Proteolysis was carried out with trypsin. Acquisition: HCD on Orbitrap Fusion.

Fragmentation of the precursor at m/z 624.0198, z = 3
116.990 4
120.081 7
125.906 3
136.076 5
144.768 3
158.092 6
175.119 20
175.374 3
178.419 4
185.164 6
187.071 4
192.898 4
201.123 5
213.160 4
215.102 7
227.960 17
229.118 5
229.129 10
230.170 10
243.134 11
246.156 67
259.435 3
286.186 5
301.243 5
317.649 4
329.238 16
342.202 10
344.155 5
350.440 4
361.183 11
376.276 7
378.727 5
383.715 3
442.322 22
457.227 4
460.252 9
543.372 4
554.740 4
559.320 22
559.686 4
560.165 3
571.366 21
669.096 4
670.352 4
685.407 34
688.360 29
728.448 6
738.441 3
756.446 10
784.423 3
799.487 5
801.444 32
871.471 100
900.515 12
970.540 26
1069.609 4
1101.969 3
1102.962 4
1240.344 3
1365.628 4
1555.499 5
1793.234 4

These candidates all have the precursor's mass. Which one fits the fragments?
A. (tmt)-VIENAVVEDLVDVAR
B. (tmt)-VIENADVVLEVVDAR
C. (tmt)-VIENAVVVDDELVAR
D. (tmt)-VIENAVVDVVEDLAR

(tmt)-VIENADVVLEVVDAR, choice B.

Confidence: secure
Fragment ions:
871.471  b6
246.156  y2
685.407  b4
801.444  y7
688.360  y6
970.540  b7
442.322  b2
559.320  y5
571.366  b3
175.119  y1
329.238  b1
900.515  y8
243.134  IE internal
361.183  y3
230.170  intact tag
756.446  b5
342.202  VLE internal
229.129  y2-NH3
460.252  y4
215.102  DV internal
185.164  VL-CO internal
158.092  y1-NH3
728.448  a5
301.243  a1
344.155  y3-NH3
229.118  EV internal
201.123  EV-CO internal
187.071  AD internal
543.372  a3
1069.609  b8
670.352  y6-H2O
213.160  VL internal
784.423  y7-NH3